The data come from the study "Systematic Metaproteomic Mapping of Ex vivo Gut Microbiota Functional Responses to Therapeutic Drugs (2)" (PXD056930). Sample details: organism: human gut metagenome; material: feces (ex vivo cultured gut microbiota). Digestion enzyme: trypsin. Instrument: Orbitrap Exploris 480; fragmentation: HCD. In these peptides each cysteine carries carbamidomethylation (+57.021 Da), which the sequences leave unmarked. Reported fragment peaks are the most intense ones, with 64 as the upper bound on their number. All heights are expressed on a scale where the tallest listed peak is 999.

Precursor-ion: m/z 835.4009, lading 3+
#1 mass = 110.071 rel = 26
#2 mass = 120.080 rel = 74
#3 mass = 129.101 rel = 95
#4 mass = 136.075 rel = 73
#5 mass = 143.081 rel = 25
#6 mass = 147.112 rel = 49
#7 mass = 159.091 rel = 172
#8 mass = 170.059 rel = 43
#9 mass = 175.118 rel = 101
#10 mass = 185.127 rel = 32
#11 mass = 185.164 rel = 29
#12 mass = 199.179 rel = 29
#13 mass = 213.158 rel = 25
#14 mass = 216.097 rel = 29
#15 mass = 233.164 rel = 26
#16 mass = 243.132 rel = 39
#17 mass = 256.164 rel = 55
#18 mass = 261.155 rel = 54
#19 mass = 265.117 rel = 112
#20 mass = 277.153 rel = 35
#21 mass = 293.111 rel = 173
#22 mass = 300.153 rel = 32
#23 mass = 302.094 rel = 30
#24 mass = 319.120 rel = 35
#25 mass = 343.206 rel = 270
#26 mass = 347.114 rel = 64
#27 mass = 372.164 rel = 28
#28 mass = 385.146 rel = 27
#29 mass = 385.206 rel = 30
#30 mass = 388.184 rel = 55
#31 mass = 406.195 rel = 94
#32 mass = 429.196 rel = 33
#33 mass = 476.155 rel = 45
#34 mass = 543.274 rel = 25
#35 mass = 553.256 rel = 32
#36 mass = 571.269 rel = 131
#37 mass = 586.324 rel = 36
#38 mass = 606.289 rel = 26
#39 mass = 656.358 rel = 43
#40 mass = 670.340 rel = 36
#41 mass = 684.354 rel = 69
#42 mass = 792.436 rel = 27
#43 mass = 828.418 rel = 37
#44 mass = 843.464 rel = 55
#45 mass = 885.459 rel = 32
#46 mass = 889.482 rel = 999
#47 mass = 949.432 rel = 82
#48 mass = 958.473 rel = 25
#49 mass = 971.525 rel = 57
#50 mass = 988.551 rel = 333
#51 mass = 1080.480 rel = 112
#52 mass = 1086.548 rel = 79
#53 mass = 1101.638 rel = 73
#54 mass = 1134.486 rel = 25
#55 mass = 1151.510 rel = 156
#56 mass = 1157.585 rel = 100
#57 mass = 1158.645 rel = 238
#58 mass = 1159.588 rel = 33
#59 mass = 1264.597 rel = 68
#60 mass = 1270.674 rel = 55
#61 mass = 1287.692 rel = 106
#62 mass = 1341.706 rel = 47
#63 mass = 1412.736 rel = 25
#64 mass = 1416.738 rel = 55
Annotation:
mz,ion
343.206,y3
159.091,imm(W)
175.118,y1
1157.585,y11
1086.548,y10
347.114,b2
971.525,y9
256.164,int AAL
843.464,y8
1270.674,y12
1341.706,y13
476.155,b3
828.418,y16++
586.324,y5
319.120,a2
300.153,int LAD
385.206,y7-NH3++
1412.736,y14
958.473,y18++
Call: WCELM[Oxidation]LDQAALADQGTVKDPAR
Reliability: confident
Mods: oxidation on M5; Chemical formula: C106H170N30O36S2; Calculated mass: 2503.1835 Da; Precursor mass error: -1.1 ppm; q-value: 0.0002; Residues whose order the peaks leave open: W1-C2, M5-L6, D7-Q8, G15-V17, K18-D19, P20-A21